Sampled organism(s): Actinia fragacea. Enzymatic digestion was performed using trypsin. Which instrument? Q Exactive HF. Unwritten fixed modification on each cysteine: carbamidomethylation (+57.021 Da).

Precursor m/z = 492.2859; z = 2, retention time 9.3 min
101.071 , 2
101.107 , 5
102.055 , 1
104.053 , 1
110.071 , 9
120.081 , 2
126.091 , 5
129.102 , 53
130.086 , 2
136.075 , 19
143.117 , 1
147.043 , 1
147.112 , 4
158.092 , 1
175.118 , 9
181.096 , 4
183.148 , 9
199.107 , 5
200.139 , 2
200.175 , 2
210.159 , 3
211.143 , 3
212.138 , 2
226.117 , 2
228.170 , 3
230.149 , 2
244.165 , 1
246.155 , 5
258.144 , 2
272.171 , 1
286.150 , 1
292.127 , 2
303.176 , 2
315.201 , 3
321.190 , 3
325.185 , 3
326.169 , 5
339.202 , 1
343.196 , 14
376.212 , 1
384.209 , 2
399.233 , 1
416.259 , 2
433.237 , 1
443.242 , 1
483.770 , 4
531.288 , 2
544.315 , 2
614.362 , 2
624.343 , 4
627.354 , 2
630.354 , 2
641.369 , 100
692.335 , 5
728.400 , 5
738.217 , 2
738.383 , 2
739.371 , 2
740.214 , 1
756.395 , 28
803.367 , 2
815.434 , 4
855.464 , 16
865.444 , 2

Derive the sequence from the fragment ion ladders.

Precursor m/z 492.2859, charge 2+, neutral mass 982.557 Da.

Here is the y series, read from the C-terminus and starting from water plus a proton (19.018):
y1 175.118: +156.100 = R
y2 303.176: +128.058 = Q
y3 416.259: +113.083 = L/I
y4 544.315: +128.056 = Q
y5 641.369: +97.054 = P
y6 756.395: +115.026 = D
y7 855.464: +99.069 = V
MH+ - last y ion: 128.10 = K

b ions in order from the N-terminus, measured from a proton (1.007):
b2 228.170: +227.163 = a gap that could be K + V
b3 343.196: +115.026 = D

This spectrum was matched to KVDPQLQR, which has a computed mass of 982.556 Da. The mass differences alone cannot distinguish L from I.

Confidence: 99%
Peaks accounted for: y5 at 641.369; y6 at 756.395; y7 at 855.464; b3 at 343.196; y1 at 175.118; a1 at 101.107; b3-NH3 at 326.169; precursor-NH3 2+ at 483.770; y5-NH3 at 624.343; b2-H2O at 210.159; b2 at 228.170; b3-H2O at 325.185; y5 2+ at 321.190; a3 at 315.201; b2-NH3 at 211.143; internal PQ at 226.117; y2 at 303.176; y6-H2O at 738.383; y4 at 544.315; a2 at 200.175; Q immonium at 101.071; y3 at 416.259; y6-NH3 at 739.371; internal PQL at 339.202; y1-NH3 at 158.092; y2-NH3 at 286.150; y3-NH3 at 399.233